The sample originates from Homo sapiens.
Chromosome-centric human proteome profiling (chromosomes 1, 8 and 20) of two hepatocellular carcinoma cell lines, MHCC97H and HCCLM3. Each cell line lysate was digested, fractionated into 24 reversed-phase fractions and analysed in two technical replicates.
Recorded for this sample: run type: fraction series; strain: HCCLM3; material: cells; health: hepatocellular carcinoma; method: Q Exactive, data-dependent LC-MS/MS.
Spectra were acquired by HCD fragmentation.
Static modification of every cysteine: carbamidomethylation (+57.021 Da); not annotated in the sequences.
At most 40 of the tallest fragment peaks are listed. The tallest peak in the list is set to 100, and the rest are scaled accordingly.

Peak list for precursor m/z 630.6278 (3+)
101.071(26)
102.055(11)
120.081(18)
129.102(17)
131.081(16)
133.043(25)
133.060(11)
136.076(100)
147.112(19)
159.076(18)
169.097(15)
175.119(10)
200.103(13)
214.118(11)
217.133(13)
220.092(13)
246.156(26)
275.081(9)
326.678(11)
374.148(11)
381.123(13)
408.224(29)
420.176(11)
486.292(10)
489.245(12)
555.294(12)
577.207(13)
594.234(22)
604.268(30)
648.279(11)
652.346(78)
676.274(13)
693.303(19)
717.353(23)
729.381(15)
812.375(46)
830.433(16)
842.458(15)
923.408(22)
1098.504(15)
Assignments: 147.112 -> y1 +K, 408.224 -> y4 +GGF, 555.294 -> y5 +F, 652.346 -> y6 +P, 326.678 -> y6(2+), 812.375 -> y7 +C, 1098.504 -> y10 +SAQ, 214.118 -> b2 +VN, 374.148 -> b3 +C, 594.234 -> b5 +YG, 693.303 -> b6 +V, 129.102 -> y1-H2O, 923.408 -> y8-NH3, 577.207 -> b5-NH3, 676.274 -> b6-NH3, 131.081 -> int SA-CO, 159.076 -> int SA, 200.103 -> int AQ, 275.081 -> int NC, 381.123 -> int CYG, 101.071 -> immonium Q, 120.081 -> immonium F, 133.043 -> immonium C(cam), 136.076 -> immonium Y
Candidate: VNCYGVVSAQCPFGGFK, probability 0.99
Chemical formula: C84H124N22O24S2
Calculated monoisotopic mass: 1888.8600 Da
Bond coverage: 10 of 16
From protein: Aldehyde dehydrogenase 1A1 (ALDH1A1, P00352)
Location: 454-470
Species: Homo sapiens
Neutral mass: 1888.862 Da
Residues the ladder does not order: V1-N2, Y4-G5, S8-Q10, G14-F16